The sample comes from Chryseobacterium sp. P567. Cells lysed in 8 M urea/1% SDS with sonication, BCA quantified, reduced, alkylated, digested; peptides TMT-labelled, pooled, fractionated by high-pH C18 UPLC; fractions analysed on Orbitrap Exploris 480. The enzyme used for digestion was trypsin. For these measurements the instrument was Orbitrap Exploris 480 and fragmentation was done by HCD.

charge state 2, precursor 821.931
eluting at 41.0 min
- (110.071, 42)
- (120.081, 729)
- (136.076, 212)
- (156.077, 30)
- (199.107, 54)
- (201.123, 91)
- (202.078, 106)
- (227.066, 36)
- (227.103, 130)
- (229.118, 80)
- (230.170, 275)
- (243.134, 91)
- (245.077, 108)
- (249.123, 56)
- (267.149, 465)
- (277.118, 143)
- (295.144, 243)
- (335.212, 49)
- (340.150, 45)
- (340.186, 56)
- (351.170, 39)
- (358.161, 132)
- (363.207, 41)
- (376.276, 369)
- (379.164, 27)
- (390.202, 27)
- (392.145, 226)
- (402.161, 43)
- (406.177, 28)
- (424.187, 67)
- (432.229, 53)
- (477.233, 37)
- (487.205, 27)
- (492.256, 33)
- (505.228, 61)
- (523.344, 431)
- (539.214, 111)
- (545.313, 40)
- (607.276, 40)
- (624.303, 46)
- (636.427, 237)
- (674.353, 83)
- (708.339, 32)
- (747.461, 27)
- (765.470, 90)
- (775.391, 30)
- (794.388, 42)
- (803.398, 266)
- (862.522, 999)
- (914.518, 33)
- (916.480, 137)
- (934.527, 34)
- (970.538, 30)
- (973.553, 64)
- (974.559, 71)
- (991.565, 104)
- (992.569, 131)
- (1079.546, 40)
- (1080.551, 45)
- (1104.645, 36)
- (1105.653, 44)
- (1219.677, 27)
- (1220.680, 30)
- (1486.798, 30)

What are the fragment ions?
376.276 = y1 | 523.344 = y2 | 636.427 = y3 | 765.470 = y4 | 862.522 = y5 | 991.565 = y6 | 1104.645 = y7 | 1219.677 = y8 | 295.144 = b2 | 424.187 = b3 | 539.214 = b4 | 747.461 = y4-H2O | 973.553 = y6-H2O | 406.177 = b3-H2O | 267.149 = a2 | 199.107 = internal-EP-CO | 201.123 = internal-DL-CO | 227.066 = internal-ED-H2O | 227.103 = internal-EP | 229.118 = internal-DL | 243.134 = internal-LE | 245.077 = internal-ED | 249.123 = internal-FE-CO | 277.118 = internal-FE | 340.150 = internal-EDL-H2O | 340.186 = internal-LEP | 358.161 = internal-EDL | 390.202 = internal-EIF | 392.145 = internal-FED | 487.205 = internal-EDLE | 505.228 = internal-FEDL | 120.081 = F immonium | 230.170 = whole tag | 974.559 = y6-H2O M+1 | 1105.653 = y7 M+1 | 1220.680 = y8 M+1

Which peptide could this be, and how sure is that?
1) FFEDLEPEIFK[TMT6plex], probability 0.99

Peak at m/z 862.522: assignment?
The ion y5 accounts for m/z 862.522: the last 5 residues (PEIFK), charge 1+.

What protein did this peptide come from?
Polyprenyl synthetase (AOB46_04450, A0A0N0ZWJ7, Chryseobacterium indologenes), residues 117 to 127; number of other genes with the same peptide: 4.

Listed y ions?
y1, y2, y3, y4, y5, y6, y7 and y8.